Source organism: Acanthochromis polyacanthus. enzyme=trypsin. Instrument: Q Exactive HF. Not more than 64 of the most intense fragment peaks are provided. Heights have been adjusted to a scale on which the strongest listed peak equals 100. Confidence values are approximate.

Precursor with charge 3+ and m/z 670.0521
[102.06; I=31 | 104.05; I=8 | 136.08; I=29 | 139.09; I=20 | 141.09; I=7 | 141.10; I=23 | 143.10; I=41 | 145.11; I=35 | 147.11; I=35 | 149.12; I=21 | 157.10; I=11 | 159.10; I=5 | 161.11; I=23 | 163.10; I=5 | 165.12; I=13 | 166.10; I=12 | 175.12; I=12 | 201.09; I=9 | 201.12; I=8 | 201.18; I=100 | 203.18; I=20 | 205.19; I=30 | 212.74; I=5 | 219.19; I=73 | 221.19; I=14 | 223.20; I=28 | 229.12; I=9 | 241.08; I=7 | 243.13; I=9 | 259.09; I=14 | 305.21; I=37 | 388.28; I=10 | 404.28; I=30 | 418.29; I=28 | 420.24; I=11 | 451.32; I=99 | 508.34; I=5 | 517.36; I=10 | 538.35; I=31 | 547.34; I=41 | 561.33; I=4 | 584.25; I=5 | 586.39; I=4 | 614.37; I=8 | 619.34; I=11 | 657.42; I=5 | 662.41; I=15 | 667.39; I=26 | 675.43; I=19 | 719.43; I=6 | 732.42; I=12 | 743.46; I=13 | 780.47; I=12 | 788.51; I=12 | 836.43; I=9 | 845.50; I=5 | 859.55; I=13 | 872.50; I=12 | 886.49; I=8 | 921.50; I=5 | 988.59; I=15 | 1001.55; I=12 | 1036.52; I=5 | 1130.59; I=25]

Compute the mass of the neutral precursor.
Result 2007.134 Da; calc: (m/z − 1.00728) × 3.

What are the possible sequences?
[+304.2054]-VISALAEVDSGPNK[+304.2054] [0.99]

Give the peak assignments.
  102.06 imm(E)
  305.21 intact tag
  404.28 b1
  451.32 y1
  517.36 b2
  586.39 b3-H2O
  657.42 b4-H2O
  662.41 y3
  675.43 b4
  719.43 y4
  788.51 b5
  859.55 b6
  921.50 y6
  988.59 b7

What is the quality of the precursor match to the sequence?
-5.8 ppm, based on a calculated m/z of 670.0560.

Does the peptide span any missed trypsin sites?
No missed cleavages.

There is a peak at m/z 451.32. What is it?
Peak at m/z 451.32, assigned y1: the last residue (K), charge 1+.

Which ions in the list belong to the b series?
b1, b2, b4, b5, b6 and b7.